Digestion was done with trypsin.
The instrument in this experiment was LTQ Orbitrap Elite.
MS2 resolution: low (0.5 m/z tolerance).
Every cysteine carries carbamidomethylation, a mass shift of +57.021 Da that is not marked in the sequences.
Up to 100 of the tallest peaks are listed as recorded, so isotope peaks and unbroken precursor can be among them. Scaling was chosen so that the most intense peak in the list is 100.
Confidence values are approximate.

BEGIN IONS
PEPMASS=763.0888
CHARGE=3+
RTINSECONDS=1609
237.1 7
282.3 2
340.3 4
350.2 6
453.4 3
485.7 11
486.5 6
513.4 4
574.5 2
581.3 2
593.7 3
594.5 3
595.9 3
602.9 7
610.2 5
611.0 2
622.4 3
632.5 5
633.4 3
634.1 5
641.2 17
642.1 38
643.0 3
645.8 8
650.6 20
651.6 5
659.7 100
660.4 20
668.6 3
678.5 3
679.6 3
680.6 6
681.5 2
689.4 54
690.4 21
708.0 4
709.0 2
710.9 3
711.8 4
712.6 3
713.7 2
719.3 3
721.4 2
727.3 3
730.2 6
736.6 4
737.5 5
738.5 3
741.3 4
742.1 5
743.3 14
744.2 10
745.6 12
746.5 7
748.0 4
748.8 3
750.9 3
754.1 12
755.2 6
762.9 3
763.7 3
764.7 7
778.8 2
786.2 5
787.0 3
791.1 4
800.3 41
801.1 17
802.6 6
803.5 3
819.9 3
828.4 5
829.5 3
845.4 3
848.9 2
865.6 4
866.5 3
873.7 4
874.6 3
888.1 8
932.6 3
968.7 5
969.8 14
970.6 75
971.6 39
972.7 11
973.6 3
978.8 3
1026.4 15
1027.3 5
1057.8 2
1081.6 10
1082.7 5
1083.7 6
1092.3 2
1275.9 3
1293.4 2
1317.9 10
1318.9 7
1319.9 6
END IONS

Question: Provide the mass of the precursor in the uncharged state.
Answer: 2286.245 Da, where the mass equals 3 times (m/z − 1.00728).

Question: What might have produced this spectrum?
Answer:
#1 VHLYHSKPELLPALPTTSQR, probability 0.99

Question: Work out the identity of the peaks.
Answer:
b3 350.2
y9²⁺ 485.7
b4 513.4
b5 or b11-H2O²⁺ 650.6
b11²⁺ 659.7
y6 689.4
y6 M+1 690.4
b6 737.5
b6 M+1 738.5
b13²⁺ 743.3
b14²⁺ 800.3
y7 802.6
y7 M+1 803.5
b7 865.6
b7 M+1 866.5
y8 873.7
y16²⁺ 888.1
y17²⁺ 969.8
y9 970.6
y9 M+1 971.6
y18²⁺ 1026.4
y10 1083.7
b11 1317.9
b11 M+1 1318.9

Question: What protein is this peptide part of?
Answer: FAD/NAD(P)-binding domain-containing protein (Tb07.5F10.130, Q57UR1), residues 207 to 226.

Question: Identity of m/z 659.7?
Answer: The signal at m/z 659.7 corresponds to b11²⁺, namely the first 11 residues (VHLYHSKPELL), charge 2+.

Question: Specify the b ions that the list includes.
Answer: b3, b4, b6, b7, b11, b13 and b14.

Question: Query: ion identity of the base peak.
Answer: At m/z 659.7 the ion is b11²⁺, which denotes the first 11 residues (VHLYHSKPELL), charge 2+.